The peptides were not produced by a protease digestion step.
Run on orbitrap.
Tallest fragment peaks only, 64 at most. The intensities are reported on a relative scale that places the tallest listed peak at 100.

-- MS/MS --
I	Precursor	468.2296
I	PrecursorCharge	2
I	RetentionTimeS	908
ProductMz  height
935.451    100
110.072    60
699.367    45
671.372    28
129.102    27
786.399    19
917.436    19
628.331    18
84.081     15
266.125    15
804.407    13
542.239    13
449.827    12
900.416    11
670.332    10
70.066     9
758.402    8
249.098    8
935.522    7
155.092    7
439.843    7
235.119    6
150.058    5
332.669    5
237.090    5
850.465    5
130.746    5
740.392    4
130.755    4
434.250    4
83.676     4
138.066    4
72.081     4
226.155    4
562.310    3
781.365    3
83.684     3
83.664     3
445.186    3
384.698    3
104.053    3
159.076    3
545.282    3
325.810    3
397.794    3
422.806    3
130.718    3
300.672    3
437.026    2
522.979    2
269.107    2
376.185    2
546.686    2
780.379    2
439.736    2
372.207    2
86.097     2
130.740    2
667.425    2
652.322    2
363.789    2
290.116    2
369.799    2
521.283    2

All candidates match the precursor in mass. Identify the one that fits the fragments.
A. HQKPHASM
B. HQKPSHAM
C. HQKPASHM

Chosen: A (HQKPHASM). Count the b and y ions that match: 9 for A, 6 for B and 7 for C.

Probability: 99%
Ion assignments: 150.058 is y1, 237.090 is y2, 445.186 is y4, 542.239 is y5, 670.332 is y6, 266.125 is b2, 628.331 is b5, 699.367 is b6, 786.399 is b7, 290.116 is y3-H2O, 652.322 is y6-H2O, 780.379 is y7-H2O, 781.365 is y7-NH3, 249.098 is b2-NH3, 384.698 is b7-H2O²⁺, 671.372 is a6, 758.402 is a7, 935.451 is precursor, 434.250 is internal KPHA, 70.066 is imm. P, 84.081 is imm. K-NH3, 104.053 is imm. M, 110.072 is imm. H